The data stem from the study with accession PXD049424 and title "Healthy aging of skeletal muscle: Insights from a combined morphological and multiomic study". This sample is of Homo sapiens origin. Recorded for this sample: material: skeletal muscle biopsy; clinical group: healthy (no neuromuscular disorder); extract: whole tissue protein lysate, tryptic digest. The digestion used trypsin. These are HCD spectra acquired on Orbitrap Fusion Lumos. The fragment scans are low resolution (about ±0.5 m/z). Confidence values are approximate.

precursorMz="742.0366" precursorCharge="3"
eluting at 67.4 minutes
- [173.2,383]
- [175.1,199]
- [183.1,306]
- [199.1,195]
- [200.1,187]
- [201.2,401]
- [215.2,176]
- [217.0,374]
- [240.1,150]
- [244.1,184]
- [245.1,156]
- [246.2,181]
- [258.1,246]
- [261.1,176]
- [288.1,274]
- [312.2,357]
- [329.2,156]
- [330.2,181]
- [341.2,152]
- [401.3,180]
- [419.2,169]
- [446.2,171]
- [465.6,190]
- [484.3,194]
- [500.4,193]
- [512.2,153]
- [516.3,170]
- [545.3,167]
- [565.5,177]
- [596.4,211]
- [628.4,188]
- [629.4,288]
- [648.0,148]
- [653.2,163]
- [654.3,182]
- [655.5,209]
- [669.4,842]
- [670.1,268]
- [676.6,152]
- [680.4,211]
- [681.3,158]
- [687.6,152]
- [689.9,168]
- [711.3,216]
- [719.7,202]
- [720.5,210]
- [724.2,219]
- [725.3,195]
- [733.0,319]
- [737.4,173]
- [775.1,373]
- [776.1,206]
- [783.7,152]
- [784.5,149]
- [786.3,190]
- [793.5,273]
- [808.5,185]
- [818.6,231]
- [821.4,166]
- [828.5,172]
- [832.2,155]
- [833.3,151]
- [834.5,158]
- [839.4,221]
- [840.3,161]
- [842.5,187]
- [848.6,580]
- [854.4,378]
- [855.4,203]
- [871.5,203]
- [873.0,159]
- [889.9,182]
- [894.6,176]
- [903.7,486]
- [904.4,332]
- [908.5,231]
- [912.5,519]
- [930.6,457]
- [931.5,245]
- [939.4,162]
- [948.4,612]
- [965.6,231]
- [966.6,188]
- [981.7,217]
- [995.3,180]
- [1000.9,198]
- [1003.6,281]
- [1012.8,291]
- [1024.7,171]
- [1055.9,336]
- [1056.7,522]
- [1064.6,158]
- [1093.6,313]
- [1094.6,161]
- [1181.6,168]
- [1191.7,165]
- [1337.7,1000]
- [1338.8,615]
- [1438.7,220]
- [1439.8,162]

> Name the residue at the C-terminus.
The residue is lysine (K).

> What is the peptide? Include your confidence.
ISEAQEQTPFYHLFSEAVK (prob. 0.99)

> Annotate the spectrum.
246.2 -> y2, 446.2 -> y4, 680.4 -> y6, 793.5 -> y7, 930.6 -> y8, 1093.6 -> y9, 1337.7 -> y11, 669.4 -> y11²⁺, 1438.7 -> y12, 848.6 -> y14²⁺, 912.5 -> y15²⁺, 948.4 -> y16²⁺, 1012.8 -> y17²⁺, 1055.9 -> y18²⁺, 201.2 -> b2, 330.2 -> b3, 401.3 -> b4, 786.3 -> b7, 648.0 -> b11²⁺, 889.9 -> b15²⁺, 516.3 -> y5-NH3, 183.1 -> b2-H2O, 312.2 -> b3-H2O, 512.2 -> b5-NH3, 173.2 -> a2, 931.5 -> y8 M+1, 1094.6 -> y9 M+1, 1338.8 -> y11 M+1, 1439.8 -> y12 M+1

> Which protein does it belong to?
Ecto-ADP-ribosyltransferase 3 (ART3, Q13508), residues 102 to 120.

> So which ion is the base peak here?
You are looking at y11 at m/z 1337.7, which corresponds to the last 11 residues (PFYHLFSEAVK), charge 1+.